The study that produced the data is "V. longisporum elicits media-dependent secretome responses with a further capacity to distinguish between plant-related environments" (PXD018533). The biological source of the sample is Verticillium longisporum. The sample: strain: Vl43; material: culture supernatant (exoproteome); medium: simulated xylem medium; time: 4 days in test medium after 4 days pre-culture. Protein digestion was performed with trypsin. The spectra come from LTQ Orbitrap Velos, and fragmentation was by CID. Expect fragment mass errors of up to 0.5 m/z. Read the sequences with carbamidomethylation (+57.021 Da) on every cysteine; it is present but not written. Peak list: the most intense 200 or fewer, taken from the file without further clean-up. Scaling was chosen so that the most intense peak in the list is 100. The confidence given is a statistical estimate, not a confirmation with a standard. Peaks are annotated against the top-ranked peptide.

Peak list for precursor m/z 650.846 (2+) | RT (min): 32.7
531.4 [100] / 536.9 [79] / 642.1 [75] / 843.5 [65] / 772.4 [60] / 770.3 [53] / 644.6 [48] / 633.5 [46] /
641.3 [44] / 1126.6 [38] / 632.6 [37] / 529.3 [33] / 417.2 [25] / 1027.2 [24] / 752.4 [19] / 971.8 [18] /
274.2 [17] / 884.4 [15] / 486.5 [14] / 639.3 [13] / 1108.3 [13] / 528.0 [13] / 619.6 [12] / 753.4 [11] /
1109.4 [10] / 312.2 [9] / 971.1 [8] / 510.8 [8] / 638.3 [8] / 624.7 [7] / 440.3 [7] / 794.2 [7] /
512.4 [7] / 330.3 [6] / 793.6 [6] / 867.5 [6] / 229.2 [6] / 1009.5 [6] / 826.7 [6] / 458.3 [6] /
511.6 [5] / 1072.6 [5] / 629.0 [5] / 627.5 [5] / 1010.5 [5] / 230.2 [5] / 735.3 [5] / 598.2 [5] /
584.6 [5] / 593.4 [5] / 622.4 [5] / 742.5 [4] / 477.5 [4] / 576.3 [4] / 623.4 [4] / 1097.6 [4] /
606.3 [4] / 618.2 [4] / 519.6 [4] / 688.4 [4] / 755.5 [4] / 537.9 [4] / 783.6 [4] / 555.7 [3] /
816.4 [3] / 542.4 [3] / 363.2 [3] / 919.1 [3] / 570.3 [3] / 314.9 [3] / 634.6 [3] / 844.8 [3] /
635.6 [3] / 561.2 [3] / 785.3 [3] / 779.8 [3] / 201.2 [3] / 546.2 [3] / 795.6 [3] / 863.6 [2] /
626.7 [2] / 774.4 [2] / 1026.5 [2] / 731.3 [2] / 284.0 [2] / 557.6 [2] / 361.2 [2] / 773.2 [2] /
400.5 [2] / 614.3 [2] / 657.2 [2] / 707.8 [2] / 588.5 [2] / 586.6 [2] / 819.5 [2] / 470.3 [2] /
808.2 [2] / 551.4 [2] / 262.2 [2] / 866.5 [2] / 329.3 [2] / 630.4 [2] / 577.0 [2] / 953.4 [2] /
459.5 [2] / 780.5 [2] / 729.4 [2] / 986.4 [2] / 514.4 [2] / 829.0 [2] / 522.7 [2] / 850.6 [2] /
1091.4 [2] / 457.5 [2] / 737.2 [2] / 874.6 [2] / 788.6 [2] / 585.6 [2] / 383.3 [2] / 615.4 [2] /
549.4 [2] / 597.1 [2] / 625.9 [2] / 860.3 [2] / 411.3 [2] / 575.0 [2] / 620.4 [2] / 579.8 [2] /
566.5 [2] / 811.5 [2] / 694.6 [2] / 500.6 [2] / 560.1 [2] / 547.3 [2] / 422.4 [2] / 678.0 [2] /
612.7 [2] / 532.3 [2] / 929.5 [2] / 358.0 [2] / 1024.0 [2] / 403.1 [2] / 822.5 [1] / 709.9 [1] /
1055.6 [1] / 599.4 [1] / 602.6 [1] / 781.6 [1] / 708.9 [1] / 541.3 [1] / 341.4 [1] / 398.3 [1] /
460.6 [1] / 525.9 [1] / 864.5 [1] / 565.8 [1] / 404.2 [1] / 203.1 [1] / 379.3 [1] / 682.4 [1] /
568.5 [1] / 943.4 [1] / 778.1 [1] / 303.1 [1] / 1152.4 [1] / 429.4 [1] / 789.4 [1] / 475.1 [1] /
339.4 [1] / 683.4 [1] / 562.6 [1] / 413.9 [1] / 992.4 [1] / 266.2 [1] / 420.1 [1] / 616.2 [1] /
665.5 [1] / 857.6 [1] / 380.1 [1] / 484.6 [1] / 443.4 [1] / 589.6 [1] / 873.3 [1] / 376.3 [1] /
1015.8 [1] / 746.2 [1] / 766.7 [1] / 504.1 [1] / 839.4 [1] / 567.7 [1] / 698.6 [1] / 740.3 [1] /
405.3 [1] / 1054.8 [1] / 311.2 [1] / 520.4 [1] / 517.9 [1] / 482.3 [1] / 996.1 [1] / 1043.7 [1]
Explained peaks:
a2 201.2
b2 229.2
y2 274.2
b3-H2O 312.2
b3 330.3
y3 417.2
b4-H2O 440.3
b4 458.3
y8(2+) 486.5
y9-H2O(2+) 528.0
b5 529.3
y4 531.4
y4 M+1 532.3
y9(2+) 536.9
b6-H2O 639.3
prec-H2O(2+) 642.1
y5 644.6
b6 657.2
b7-H2O 752.4
b7 770.3
y6 772.4
y6 M+1 773.2
y7 843.5
b8-H2O 866.5
b8-NH3 867.5
b8 884.4
y8 971.8
b9-H2O 1009.5
y9 1072.6
b10 1126.6
Peptide call: DLTQAQINE(me)VR (very likely)
Modifications: methylation on E9
Formula: C54H93N17O20
Calculated mass: 1299.6783 Da
Bonds covered: 9 of 10
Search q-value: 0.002
Neutral mass: 1299.677 Da